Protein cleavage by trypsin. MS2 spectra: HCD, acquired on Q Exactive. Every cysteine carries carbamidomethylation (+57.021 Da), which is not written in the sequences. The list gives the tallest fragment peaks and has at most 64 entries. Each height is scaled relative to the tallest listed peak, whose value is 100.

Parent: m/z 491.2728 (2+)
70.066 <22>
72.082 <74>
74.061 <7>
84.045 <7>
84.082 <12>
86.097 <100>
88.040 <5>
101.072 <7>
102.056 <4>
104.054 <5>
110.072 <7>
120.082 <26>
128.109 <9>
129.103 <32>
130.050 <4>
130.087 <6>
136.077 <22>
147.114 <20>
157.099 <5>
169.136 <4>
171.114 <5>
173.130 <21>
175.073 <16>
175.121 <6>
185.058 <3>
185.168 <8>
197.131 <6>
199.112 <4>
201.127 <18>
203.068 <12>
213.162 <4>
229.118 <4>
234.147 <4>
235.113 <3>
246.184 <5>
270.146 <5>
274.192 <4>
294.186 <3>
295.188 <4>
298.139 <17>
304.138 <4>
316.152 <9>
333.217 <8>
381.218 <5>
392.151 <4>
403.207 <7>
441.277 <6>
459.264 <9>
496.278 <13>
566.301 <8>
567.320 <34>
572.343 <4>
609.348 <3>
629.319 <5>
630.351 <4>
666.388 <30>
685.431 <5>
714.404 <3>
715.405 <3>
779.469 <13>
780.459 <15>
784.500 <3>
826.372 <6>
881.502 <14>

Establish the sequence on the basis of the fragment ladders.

The uncharged mass of the precursor at m/z 491.2728 (2+) is 980.531 Da.

y series from the C-terminal end, starting value H2O + H+ (19.018):
y1 147.114: +128.096 = K
y2 246.184: +99.070 = V
y3 333.217: +87.033 = S
y4 496.278: +163.061 = Y
y5 567.320: +71.042 = A
y6 666.388: +99.068 = V
y7 779.469: +113.081 = L/I
Spacing between the final y ion and MH+: 202.07 = tentatively A + M, or D + S, order unknown

b ladder, read from the N-terminal end, beginning with a proton (1.007):
b2 203.068: +202.061 = tentatively A + M, or D + S, order unknown
b3 316.152: +113.084 = L/I

These singly charged ions give only part of the sequence: (202.061 Da)LVAYSVK. Mass does not tell L from I, so L stands for either.

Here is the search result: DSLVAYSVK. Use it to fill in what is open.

The gap of 202.061 is DS, calculated 202.059.
Total: 980.518 Da calculated, 980.531 Da from the precursor.

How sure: 99%
Marked peaks: 72.082 is imm V | 84.082 is imm K-NH3 | 86.097 is imm L/I | 88.040 is a1 | 129.103 is y1-H2O | 130.087 is y1-NH3 | 136.077 is imm Y | 147.114 is y1 | 171.114 is internal VA | 173.130 is internal SL-CO | 175.073 is a2 | 185.058 is b2-H2O | 185.168 is internal LV-CO | 201.127 is internal SL | 203.068 is b2 | 213.162 is internal LV | 246.184 is y2 | 298.139 is b3-H2O | 316.152 is b3 | 333.217 is y3 | 496.278 is y4 | 567.320 is y5 | 666.388 is y6 | 779.469 is y7